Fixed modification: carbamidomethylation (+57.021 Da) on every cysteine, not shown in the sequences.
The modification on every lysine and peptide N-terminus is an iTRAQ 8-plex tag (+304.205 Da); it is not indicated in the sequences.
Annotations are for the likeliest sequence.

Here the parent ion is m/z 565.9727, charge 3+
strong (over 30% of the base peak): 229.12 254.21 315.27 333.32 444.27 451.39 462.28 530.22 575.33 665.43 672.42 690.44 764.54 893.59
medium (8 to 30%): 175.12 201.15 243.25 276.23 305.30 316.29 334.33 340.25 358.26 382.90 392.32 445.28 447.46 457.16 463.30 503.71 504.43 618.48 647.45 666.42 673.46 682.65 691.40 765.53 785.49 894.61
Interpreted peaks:
175.12  y(1)
276.23  y(2)
333.32  y(3)
462.28  y(4)
575.33  y(5)
690.44  y(6)
392.32  b(1)
665.43  b(4)
764.54  b(5)
382.90  b(5)^2+
893.59  b(6)
447.46  b(6)^2+
503.71  b(7)^2+
682.65  b(10)^2+
315.27  y(3)-18
785.49  y(7)-18
647.45  b(4)-18
451.39  a(2)
463.30  y(4) isotope
666.42  b(4) isotope
691.40  y(6) isotope
765.53  b(5) isotope
894.61  b(6) isotope
Sequences that fit: {"SSSVVELDLEGTR": "99%"}
Modified residues: only the fixed ones; Formula: C64[13C]7H122N19[15N]O27; Intensity explained: 63%; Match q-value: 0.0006; Protein match: La-related protein 7 (Larp7, Q5XI01); Residues whose order the peaks leave open: S2-V4

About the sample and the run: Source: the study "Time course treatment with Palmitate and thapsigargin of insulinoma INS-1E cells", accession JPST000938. Material from Rattus rattus was analysed. Sample details: material: INS-1E insulinoma cells; strain: INS-1E. Enzymatic digestion was performed using trypsin. Recorded with CID fragmentation (instrument: LTQ Orbitrap Velos). Low-resolution MS/MS; allow 0.5 m/z on fragment masses.